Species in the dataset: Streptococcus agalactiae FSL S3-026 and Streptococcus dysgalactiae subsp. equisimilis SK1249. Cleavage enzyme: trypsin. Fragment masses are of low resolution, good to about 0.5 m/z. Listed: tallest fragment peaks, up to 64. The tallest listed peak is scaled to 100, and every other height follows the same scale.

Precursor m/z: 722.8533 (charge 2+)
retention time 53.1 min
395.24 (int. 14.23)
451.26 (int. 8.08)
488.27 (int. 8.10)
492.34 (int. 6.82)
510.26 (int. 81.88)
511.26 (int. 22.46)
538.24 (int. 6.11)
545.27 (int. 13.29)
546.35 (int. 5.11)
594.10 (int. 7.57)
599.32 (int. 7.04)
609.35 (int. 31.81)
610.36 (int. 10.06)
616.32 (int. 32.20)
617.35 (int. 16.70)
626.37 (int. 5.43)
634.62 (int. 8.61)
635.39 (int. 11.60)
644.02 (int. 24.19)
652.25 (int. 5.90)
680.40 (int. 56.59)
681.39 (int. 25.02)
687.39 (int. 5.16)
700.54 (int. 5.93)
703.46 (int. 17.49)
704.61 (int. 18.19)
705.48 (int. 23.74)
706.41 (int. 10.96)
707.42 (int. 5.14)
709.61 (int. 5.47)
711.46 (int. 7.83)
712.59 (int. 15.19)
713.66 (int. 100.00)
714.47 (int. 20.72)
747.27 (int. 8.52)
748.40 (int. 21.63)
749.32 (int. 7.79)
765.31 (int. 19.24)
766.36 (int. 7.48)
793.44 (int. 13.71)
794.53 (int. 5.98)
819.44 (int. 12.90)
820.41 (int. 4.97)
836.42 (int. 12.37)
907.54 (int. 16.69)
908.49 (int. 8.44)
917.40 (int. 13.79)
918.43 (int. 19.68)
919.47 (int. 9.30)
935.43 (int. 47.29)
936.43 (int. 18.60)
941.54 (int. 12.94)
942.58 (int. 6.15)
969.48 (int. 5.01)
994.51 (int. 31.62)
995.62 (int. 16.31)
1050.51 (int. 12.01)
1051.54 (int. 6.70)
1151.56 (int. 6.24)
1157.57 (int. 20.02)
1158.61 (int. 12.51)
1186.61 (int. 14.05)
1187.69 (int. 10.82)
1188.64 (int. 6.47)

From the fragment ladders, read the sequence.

Neutral precursor mass: 1443.692 Da, from m/z 722.8533 at charge 2+.

With water plus a proton (19.018) as the starting point, the y ladder from the C-terminus reads:
y(n) 395.24: +376.22 = a stretch that the mass alone does not identify
y(n) 510.26: +115.02 = D
y(n) 609.35: +99.09 = V
y(n) 680.40: +71.05 = A
y(n) 793.44: +113.04 = L/I
y(n) 907.54: +114.10 = N
y(n) 994.51: +86.97 = S
y(n) 1157.57: +163.06 = Y
Step from the last y ion to MH+: 287.13 = possibly M + R, or T + W (order not shown)

Beginning at a proton (1.007), read the b ions from the N-terminus:
b(n) 451.26: +450.25 = a stretch that the mass alone does not identify
b(n) 538.24: +86.98 = S
b(n) 652.25: +114.01 = N
b(n) 765.31: +113.06 = L/I
b(n) 836.42: +71.11 = A
b(n) 935.43: +99.01 = V
b(n) 1050.51: +115.08 = D
b(n) 1151.56: +101.05 = T
End of the b ladder to MH+ - H2O: 275.13 = possibly F + K/Q, or K/Q + M(+15.99) (order not shown)

What the steps support is [287.13]YSNLAVDT[275.13]; they leave the rest open. Mass does not tell L from I, so L stands for either.

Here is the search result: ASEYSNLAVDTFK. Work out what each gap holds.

ASE weighs 287.112, for the gap of 287.13.
FK weighs 275.163, for the gap of 275.13.
Peptide mass: 1443.688 Da (calculated).

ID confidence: confident, 99%
What each peak is: 395.24 y3; 451.26 b4; 492.34 y4-H2O; 510.26 y4; 511.26 y4 13C; 538.24 b5; 609.35 y5; 610.36 y5 13C; 644.02 y11^2+; 652.25 b6; 680.40 y6; 681.39 y6 13C; 687.39 y12^2+; 713.66 precursor-H2O^2+; 747.27 b7-H2O; 748.40 b7-NH3; 749.32 b7-NH3 13C; 765.31 b7; 766.36 b7 13C; 793.44 y7; 794.53 y7 13C; 819.44 b8-NH3; 820.41 b8-NH3 13C; 836.42 b8; 907.54 y8; 908.49 y8 13C; 917.40 b9-H2O; 918.43 b9-NH3; 919.47 b9-NH3 13C; 935.43 b9; 936.43 b9 13C; 994.51 y9; 995.62 y9 13C; 1050.51 b10; 1051.54 b10 13C; 1151.56 b11; 1157.57 y10; 1158.61 y10 13C